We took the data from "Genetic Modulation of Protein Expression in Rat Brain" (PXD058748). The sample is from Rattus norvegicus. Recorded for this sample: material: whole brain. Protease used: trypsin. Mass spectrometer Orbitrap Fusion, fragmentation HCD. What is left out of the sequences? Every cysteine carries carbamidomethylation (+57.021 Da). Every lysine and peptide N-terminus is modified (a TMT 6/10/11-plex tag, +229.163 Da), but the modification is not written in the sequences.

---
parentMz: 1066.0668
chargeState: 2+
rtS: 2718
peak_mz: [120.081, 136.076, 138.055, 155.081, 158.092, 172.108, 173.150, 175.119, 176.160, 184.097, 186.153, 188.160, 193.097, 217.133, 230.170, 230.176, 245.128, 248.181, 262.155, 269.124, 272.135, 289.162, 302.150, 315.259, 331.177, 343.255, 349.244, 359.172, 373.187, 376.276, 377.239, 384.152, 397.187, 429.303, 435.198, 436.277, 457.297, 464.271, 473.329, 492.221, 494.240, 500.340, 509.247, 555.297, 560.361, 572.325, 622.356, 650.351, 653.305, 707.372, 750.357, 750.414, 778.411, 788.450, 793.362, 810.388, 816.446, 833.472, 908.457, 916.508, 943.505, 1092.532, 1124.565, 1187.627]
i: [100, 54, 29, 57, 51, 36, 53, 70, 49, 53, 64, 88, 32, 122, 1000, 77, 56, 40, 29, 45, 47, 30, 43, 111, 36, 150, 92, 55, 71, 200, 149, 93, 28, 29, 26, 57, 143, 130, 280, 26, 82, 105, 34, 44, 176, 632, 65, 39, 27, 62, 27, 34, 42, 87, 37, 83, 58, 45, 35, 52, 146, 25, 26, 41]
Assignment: LNDPFQPFPGNDSPK
Assignment confidence: 99%
Competing matches: -
Error: +1.8 ppm
Intensity explained: 58%
Source protein: Epidermal growth factor receptor pathway substrate 15 (Eps15, A0A8I5YC99)
Location: 839-853
Species: Rattus norvegicus
Order not fixed by the main ion series: P4-F5, P7-F8, P9-D12
Peaks accounted for: 120.08: imm F, 230.17: intact tag, 269.12: int. PGN, 302.15: int. FPG, 315.26: a1, 343.26: b1, 373.19: int. PFQ, 376.28: y1, 384.15: int. PGND, 429.30: a2, 457.30: b2, 473.33: y2, 555.30: b3-17, 560.36: y3, 572.33: b3, 788.45: a5, 816.45: b5, 943.51: y7, 1187.63: y9